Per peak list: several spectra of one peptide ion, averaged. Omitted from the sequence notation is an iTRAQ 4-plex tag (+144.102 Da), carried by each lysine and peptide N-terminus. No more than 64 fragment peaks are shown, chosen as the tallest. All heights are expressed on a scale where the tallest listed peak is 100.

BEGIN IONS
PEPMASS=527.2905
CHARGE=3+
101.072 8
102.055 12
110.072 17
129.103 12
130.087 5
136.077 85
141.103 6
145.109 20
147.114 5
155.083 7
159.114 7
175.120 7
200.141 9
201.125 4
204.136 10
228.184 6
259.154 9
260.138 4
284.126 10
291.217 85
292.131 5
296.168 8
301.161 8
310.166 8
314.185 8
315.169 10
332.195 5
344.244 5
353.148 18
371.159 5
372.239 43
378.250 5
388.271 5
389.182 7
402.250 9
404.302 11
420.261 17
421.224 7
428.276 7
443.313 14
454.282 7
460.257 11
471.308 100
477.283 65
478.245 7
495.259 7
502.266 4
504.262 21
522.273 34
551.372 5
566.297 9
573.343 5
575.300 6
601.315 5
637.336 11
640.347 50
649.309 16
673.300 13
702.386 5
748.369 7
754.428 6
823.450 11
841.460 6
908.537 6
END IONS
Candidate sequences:
1. NLVPGESVYGEK - very strong, 99%
Modifications: only the fixed ones
Molecular formula: C65[13C]6H114N16[15N]2O22
Theoretical neutral mass: 1578.8497 Da
Explained intensity: 62%
Stretches of unproven order: P4-G5
Peak annotations:
291.217	y1
420.261	y2
477.283	y3
640.347	y4
478.245	y7(2+)
259.154	b1
372.239	b2
471.308	b3
754.428	b6
841.460	b7
402.250	y2-18
460.257	y3-17
454.282	b3-17
823.450	b7-18
344.244	a2
443.313	a3
155.083	PG internal
284.126	PGE internal
371.159	PGES internal
102.055	immonium E
136.077	immonium Y
145.109	intact tag

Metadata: Sample: Plasmodium falciparum. Fragment ions were generated by HCD.